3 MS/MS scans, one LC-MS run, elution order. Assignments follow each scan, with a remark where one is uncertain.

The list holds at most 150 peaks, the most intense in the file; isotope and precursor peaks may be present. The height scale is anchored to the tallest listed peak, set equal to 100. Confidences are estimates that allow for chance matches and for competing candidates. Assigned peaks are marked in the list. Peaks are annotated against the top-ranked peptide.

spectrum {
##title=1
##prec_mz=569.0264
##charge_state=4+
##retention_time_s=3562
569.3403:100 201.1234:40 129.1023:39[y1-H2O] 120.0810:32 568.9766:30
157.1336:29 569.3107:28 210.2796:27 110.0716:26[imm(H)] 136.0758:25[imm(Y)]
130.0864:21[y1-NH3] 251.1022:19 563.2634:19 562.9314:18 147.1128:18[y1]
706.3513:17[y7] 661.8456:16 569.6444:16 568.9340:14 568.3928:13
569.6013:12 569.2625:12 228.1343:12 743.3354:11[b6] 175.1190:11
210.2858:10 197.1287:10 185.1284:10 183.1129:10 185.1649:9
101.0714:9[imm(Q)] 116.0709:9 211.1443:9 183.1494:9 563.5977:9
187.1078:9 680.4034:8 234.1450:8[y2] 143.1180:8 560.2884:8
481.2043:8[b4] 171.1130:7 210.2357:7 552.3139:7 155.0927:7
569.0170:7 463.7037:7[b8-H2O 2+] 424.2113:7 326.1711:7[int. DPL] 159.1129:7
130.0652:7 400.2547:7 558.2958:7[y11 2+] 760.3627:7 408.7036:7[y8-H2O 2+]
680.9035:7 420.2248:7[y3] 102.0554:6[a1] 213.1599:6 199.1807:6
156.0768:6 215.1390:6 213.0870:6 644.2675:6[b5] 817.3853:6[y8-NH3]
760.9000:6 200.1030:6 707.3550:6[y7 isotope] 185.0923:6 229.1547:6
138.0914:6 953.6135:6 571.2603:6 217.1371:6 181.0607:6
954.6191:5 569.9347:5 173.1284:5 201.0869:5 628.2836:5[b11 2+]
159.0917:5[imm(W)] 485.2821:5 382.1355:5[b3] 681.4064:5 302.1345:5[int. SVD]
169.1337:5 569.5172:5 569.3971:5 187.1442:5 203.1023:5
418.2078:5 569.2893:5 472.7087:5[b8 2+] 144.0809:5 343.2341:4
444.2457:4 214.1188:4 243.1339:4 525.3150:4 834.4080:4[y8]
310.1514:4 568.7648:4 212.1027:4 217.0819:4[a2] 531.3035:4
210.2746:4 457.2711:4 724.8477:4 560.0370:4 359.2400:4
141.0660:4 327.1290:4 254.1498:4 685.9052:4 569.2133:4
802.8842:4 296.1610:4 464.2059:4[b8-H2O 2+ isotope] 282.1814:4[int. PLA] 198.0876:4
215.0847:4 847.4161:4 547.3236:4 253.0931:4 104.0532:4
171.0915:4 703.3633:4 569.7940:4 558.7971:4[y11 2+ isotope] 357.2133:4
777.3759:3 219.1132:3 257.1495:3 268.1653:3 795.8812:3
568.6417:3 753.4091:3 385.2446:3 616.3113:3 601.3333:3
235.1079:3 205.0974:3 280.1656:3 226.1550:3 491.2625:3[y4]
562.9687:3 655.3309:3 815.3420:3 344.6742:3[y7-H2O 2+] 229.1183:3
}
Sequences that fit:
#1 EDHVYVNSVDPLAQGGTAWSK: 0.98
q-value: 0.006 | Observed mass: 2272.076 Da | Residues whose order the peaks leave open: E1-H3, N7-S8, V9-D10, L12-A13, G15-T17

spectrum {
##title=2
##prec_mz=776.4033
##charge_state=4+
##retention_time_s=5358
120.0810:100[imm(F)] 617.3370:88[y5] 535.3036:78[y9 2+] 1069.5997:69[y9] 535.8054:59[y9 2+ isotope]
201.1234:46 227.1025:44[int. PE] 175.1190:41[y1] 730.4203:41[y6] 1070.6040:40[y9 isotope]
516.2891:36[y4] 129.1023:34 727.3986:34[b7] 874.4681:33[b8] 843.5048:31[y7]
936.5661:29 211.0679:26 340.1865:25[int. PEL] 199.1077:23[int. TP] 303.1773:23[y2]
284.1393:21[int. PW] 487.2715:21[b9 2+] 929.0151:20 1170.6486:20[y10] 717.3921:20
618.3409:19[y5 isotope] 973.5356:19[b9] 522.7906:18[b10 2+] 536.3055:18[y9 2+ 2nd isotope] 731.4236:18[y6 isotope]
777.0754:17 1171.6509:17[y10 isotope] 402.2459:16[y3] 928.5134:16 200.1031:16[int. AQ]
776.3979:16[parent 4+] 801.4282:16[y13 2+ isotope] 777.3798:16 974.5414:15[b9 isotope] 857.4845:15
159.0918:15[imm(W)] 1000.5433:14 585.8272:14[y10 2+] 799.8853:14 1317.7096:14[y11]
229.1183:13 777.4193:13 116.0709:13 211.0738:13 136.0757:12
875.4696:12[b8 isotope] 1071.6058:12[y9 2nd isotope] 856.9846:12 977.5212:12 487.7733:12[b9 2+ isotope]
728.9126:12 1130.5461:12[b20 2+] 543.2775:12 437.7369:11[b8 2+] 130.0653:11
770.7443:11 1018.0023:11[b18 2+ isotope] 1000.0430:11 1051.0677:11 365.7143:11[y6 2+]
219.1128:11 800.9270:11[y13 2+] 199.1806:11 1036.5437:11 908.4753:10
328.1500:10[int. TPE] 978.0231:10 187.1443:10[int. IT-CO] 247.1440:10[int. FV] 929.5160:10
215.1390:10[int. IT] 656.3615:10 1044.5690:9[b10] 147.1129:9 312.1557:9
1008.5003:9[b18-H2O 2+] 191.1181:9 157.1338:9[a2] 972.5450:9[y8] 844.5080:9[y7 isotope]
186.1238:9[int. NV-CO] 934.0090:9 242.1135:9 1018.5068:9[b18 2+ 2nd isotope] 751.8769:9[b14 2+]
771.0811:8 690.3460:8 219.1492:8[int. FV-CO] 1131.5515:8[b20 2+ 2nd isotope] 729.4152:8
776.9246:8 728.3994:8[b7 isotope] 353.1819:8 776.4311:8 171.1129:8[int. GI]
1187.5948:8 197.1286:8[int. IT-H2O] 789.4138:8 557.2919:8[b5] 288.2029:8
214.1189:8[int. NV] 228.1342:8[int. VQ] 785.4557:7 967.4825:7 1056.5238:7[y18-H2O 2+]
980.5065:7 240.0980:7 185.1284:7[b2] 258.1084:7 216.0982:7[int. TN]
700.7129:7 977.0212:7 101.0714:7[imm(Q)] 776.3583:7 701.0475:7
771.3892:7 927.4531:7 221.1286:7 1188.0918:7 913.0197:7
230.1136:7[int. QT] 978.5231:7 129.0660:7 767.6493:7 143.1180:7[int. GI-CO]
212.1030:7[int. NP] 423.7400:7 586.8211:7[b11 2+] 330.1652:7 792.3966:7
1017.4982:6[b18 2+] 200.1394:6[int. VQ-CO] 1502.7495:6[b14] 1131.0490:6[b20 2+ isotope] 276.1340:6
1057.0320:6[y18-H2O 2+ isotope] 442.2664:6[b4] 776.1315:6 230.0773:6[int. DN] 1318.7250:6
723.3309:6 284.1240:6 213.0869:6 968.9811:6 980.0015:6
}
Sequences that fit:
#1 ALKEDGIFVAQTDNPWFTPELITNVQR: 0.99
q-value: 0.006 | Observed mass: 3101.584 Da | Residues whose order the peaks leave open: A1-L2, K3-E4, G6-I7, T12-N14, P15-W16

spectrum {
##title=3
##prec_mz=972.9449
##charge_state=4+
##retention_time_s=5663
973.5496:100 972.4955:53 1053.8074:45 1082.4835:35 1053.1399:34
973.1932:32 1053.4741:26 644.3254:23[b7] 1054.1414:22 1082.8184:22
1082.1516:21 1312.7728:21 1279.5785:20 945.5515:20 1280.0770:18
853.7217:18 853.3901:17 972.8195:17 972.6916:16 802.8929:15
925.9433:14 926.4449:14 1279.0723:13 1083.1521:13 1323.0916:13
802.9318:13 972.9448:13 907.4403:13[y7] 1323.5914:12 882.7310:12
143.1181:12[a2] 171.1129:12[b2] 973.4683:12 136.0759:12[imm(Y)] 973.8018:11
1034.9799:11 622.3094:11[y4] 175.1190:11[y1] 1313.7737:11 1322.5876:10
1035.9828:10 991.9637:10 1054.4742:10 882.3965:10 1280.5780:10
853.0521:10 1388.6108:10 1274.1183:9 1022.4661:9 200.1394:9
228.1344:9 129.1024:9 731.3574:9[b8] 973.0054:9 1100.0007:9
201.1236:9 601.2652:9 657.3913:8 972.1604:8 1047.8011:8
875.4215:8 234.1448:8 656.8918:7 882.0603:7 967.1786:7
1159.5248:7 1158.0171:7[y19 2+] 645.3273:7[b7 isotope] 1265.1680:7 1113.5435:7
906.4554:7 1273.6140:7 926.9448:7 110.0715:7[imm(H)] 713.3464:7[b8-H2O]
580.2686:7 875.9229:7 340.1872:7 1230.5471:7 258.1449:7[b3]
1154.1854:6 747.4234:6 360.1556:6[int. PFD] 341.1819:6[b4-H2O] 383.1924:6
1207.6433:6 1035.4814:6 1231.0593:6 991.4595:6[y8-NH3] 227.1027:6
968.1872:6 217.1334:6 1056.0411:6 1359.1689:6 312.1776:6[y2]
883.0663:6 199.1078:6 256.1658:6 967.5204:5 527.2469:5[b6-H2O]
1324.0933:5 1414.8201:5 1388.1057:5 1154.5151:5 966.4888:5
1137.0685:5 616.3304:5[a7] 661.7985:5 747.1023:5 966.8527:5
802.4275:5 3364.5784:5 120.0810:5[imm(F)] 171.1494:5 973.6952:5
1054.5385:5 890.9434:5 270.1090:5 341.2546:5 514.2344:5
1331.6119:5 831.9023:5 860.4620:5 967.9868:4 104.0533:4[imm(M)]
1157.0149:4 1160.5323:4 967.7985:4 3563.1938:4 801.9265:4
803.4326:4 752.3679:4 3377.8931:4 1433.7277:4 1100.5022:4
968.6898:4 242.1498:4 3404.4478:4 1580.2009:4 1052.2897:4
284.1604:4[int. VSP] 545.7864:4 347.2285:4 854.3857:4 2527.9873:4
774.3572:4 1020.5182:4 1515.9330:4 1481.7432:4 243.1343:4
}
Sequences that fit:
#1 GLSTADVSPNGIMSPFDESM(+15.99)TSLNLYHTGIDFYHR: 0.80
#2 GLSTADVSPNGIM(+15.99)SPFDESMTSLNLYHTGIDFYHR: 0.10
The fragments leave the site open.
Observed mass: 3887.750 Da

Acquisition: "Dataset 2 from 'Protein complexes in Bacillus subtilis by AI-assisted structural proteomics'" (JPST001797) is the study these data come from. The sample under study is from Bacillus subtilis subsp. subtilis str. 168. Experimental condition: strain: 168; material: cell debris (insoluble fraction); treatment: in-cell crosslinking with DSSO; fraction: SCX 4. The peptides result from digestion with trypsin. Instrument of acquisition: Q Exactive HF.